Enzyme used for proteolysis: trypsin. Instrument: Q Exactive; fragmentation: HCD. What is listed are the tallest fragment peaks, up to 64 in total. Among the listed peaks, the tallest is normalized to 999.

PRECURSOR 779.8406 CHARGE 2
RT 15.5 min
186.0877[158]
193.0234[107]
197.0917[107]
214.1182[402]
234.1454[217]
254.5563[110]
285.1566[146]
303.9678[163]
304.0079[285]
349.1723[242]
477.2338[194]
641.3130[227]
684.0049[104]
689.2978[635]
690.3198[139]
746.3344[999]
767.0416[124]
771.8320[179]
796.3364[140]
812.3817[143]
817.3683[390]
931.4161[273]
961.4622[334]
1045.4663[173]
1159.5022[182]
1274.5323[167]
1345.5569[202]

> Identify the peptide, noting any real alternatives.
1. VNADNNNAGPDQDSK	secure, 99%

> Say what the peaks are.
[(186.0877, "int. NA"), (197.0917, "b2-NH3"), (214.1182, "b2"), (234.1454, "y2"), (285.1566, "b3"), (349.1723, "y3"), (477.2338, "y4"), (689.2978, "y6"), (746.3344, "y7"), (796.3364, "b8-NH3"), (817.3683, "y8"), (931.4161, "y9"), (1045.4663, "y10"), (1159.5022, "y11"), (1274.5323, "y12"), (1345.5569, "y13")]

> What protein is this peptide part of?
Steroid 17-alpha-hydroxylase/17,20 lyase (CYP17A1, P05185), residues 271 to 285 (other genes whose proteins hold it: 1).

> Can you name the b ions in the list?
b2 and b3.

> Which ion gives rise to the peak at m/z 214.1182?
m/z 214.1182, ion b2, the first 2 residues (VN), charge 1+.